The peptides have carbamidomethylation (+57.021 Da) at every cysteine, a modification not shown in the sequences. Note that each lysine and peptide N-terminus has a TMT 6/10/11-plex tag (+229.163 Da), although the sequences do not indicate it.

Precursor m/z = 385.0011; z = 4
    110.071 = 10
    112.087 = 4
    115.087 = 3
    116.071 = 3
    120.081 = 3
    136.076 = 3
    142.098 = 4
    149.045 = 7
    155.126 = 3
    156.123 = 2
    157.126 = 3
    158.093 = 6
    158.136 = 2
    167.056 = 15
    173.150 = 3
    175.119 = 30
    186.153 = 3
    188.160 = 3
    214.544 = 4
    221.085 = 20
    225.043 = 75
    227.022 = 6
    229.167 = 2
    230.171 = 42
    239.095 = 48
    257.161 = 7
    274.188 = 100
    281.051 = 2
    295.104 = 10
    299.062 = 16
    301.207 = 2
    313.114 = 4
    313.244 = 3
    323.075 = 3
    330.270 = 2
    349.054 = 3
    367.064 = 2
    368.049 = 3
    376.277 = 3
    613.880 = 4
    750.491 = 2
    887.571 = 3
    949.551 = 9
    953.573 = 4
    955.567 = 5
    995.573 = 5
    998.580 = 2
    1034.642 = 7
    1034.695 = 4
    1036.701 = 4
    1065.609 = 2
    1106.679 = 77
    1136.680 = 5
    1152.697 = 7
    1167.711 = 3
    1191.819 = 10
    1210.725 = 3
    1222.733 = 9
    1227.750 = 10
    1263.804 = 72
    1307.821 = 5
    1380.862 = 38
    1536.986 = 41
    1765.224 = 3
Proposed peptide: FKKGDVR
Assignment confidence: 0.85
Modifications: only the fixed ones
Calculated mass: 1535.9756 Da
Error: -0.2 ppm
Cleavages seen: 2 of 6
Protein: ATP-dependent RNA helicase DDX1 (DDX1, Q92499)
Position in protein: 561-567
Stretches of unproven order: F1-D5
Fragment ions:
immonium R-NH3	112.087
immonium F	120.081
y1-NH3+	158.093
y1+	175.119
tag ion	230.171
y2-NH3+	257.161
y2+	274.188
internal KKGD	887.571
b5+	1263.804
parent+	1536.986

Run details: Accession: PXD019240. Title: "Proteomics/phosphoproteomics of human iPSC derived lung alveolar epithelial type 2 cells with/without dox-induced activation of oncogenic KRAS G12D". The specimen is from Homo sapiens. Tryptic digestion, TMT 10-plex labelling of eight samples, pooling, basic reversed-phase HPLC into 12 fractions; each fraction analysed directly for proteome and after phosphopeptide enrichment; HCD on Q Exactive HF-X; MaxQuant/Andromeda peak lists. Experimental condition: strain: iPSC line with NKX2-1 GFP and SFTPC tdTomato reporters; material: iPSC-derived alveolar epithelial type 2 cells; genotype: doxycycline-inducible KRAS G12D in AAVS1; extract: phosphopeptide enrichment; tmt mix: doxycycline vs vehicle. Digestion was done with trypsin. The spectra were recorded on Q Exactive HF-X. These are deconvoluted peaks, so an ion of higher charge, the precursor included, can appear at its 1+ m/z.